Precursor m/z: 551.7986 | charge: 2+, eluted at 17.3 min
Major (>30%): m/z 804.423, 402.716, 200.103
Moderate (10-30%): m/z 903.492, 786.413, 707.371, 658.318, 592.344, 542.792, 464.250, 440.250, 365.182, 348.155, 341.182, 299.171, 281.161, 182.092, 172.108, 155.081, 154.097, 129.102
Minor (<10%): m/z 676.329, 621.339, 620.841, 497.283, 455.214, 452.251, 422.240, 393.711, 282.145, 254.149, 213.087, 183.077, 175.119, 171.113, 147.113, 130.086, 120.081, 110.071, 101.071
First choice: QAVPDKVW[Dioxidation]K
Conf.: 0.90
Next best: none
Mods: dioxidation on W8 | Precursor mass error: +0.7 ppm | Intensity explained: 88% | Bond coverage: 7 of 8 | From protein: Cadherin-13 (CDH13, P55290) | Precursor neutral mass: 1101.583 Da | Residues the ladder does not order: Q1-A2
What each peak is: 101.07: a1 | 129.10: y1-H2O | 130.09: y1-NH3 | 147.11: y1 | 171.11: int. AV | 172.11: a2 | 182.09: b2-H2O | 183.08: b2-NH3 | 200.10: b2 | 213.09: int. PD | 281.16: b3-H2O | 282.15: b3-NH3 | 299.17: b3 | 341.18: int. PDK | 348.16: y2-NH3 | 365.18: y2 | 393.71: y6-H2O^2+ | 402.72: y6^2+ | 440.25: int. VPDK | 452.25: y7^2+ | 464.25: y3 | 542.79: prec-H2O^2+ | 592.34: y4 | 621.34: b6-H2O | 658.32: int. PDKVW[Dioxidation] | 707.37: y5 | 786.41: y6-H2O | 804.42: y6 | 903.49: y7

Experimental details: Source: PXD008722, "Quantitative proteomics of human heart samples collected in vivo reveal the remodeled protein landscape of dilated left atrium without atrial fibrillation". Organism(s): Homo sapiens. Experimental condition: material: right atrium biopsy; clinical group: mitral valve regurgitation; fraction: 8. The sample was digested using trypsin. The fragmentation method was HCD, and the measurements were made on Q Exactive.